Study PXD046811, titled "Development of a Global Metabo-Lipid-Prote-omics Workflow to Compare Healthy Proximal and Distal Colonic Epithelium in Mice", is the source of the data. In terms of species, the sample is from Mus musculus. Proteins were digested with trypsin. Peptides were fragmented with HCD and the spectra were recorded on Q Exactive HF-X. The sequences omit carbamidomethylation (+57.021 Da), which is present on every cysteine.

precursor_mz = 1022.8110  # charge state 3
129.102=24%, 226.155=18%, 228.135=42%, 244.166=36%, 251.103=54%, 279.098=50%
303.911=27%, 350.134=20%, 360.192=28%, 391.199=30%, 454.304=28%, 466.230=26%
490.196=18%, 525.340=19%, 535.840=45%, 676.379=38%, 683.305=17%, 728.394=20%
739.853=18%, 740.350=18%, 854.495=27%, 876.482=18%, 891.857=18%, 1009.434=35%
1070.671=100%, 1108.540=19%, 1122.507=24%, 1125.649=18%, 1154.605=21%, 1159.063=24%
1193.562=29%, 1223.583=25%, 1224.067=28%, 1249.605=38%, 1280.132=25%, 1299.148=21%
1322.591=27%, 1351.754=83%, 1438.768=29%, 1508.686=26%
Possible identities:
  DYASALETFAEGQKLDSTDTNFDTWIK 0.60
  anything else 0.40
Measured neutral mass: 3065.411 Da
Identified fragments: 1108.540 -> y19++; 1159.063 -> y20++; 1223.583 -> y21++; 1280.132 -> y22++; 279.098 -> b2; 350.134 -> b3; 129.102 -> y1-H2O; 1122.507 -> y9-NH3; 490.196 -> b5-H2O; 251.103 -> a2